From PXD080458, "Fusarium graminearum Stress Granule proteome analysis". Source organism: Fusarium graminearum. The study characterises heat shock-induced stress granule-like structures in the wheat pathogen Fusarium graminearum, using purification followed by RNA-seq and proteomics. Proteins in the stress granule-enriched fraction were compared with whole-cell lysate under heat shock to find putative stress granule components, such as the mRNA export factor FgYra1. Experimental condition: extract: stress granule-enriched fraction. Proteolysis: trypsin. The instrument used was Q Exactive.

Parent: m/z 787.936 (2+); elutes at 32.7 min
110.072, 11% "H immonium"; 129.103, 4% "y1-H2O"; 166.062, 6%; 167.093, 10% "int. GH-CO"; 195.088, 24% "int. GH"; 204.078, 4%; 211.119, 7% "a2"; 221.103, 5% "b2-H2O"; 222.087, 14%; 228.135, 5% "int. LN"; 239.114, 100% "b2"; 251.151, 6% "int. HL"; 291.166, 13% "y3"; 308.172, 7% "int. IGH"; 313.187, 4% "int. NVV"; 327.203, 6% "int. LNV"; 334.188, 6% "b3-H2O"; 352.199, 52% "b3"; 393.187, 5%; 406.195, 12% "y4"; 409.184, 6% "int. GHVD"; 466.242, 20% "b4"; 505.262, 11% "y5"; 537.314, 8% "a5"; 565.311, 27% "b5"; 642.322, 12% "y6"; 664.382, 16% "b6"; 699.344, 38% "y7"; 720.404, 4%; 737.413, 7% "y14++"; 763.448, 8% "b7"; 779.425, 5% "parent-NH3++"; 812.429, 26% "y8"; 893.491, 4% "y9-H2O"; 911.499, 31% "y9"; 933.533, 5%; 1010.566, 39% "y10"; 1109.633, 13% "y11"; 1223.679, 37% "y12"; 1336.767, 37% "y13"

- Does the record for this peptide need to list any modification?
  No reportable modification.

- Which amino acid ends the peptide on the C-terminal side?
  K (lysine).

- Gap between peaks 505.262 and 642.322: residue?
  Spacing 137.060 -> histidine (H), residue mass 137.059.

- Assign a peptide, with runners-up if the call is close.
  THLNVVVIGHVDSGK
Probability correct: 99%
Other possibilities: n/a

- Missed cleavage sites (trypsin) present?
  No site was missed.

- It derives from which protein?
  Elongation factor 1-alpha (TEF1, A0A2H3GTB6, Gibberella zeae), residues 7 to 21 (shared; other genes: 18).

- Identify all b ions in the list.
  b2, b3, b4, b5, b6 and b7.

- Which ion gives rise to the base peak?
  The peak at m/z 239.114 belongs to b2, i.e. the first 2 residues (TH), charge 1+.